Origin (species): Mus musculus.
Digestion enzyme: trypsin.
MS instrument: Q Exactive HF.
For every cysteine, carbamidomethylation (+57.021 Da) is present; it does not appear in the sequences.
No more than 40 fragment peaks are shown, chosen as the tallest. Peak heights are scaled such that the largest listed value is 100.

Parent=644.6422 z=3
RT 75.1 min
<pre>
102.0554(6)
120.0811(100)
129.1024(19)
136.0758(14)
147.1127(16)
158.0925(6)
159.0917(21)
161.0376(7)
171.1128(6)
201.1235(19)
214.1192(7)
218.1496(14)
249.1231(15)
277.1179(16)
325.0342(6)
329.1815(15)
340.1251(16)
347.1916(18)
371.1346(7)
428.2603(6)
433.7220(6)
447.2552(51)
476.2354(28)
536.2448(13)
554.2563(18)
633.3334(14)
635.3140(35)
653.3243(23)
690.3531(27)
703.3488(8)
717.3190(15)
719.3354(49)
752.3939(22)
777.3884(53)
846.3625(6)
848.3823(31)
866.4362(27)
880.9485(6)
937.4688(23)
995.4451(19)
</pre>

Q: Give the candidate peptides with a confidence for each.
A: SDHLTVVNAFEGWEEAK
Est. probability: 0.99

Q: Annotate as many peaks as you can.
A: [(102.06, "imm. E"), (120.08, "imm. F"), (129.10, "y1-H2O"), (147.11, "y1"), (159.09, "imm. W"), (201.12, "y2-NH3"), (214.12, "internal-VN"), (218.15, "y2"), (249.12, "internal-FE-CO"), (277.12, "internal-FE"), (329.18, "y3-H2O"), (340.13, "b3"), (347.19, "y3"), (433.72, "b8 2+"), (476.24, "y4"), (536.24, "b5-H2O"), (554.26, "b5"), (635.31, "b6-H2O"), (653.32, "b6"), (719.34, "y6"), (752.39, "b7"), (848.38, "y7"), (866.44, "b8"), (937.47, "b9"), (995.45, "y8")]